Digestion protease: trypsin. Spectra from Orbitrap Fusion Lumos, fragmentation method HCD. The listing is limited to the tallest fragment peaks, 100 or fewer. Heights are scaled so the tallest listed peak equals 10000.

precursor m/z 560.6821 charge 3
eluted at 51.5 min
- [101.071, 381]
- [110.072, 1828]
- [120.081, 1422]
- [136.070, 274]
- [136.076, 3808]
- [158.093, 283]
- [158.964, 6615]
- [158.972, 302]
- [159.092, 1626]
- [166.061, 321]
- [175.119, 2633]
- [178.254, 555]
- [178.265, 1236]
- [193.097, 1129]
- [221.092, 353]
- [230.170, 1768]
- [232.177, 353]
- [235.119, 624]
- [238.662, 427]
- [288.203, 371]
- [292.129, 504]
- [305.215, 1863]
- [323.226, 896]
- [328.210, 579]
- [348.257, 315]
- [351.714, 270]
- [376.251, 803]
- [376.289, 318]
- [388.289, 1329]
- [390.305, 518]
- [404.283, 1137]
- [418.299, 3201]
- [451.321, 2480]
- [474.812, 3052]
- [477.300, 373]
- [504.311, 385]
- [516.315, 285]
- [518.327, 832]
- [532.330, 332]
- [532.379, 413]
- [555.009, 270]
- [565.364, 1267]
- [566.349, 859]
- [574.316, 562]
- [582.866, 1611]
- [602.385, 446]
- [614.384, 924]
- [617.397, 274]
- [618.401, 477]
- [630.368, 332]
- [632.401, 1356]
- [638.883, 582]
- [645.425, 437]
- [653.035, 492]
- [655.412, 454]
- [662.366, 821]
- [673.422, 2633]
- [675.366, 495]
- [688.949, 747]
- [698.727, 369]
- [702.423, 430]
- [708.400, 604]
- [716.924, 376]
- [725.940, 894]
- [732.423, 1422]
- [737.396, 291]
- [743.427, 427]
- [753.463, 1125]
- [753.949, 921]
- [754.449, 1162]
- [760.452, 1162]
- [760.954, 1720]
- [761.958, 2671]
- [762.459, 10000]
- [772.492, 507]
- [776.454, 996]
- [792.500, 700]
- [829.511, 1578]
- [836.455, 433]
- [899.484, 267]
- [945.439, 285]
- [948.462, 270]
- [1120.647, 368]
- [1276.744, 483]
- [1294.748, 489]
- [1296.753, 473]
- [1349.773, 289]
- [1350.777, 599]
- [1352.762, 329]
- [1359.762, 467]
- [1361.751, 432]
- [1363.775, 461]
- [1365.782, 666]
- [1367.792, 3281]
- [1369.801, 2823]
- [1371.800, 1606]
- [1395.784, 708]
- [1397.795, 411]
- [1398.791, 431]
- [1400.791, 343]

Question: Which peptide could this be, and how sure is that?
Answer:
#1 (+304.21)-VNVDK(+304.21)VLER (very high)

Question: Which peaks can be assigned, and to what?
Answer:
474.81  y5 2+
175.12  y1
305.22  tag ion
582.87  b5 2+
732.42  b4
632.40  b6 2+
404.28  b1
753.46  b8 2+
518.33  b2
688.95  b7 2+
638.88  y8 2+
630.37  y8-NH3 2+
532.33  y6 2+
376.29  a1
516.32  y4
158.09  y1-NH3
617.40  b3
555.01  p-NH3 3+